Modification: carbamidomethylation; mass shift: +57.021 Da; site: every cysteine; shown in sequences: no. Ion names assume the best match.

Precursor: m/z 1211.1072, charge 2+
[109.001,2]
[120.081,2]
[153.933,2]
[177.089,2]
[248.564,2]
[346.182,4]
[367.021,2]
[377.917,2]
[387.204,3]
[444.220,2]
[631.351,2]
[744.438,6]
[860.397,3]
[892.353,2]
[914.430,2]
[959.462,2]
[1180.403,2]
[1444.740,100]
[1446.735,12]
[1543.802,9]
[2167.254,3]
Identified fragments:
1444.74 y15
1543.80 y16
744.44 y8
346.18 y4
860.40 b8-H2O
387.20 int(VTW)
631.35 y7
120.08 immonium F
959.46 b9-H2O
Best candidate: AFGESVTWVPTQTSADLTAIGGGR
P(correct): 60%

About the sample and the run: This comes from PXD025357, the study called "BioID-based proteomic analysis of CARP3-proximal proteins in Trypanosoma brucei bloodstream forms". The sample was prepared from Trypanosoma brucei. Conditions of this sample: material: cells; time: bloodstream form. Protease for the digest: trypsin. Instrument of acquisition: Q Exactive. Charge deconvolution was applied to those fragments whose charge was readable.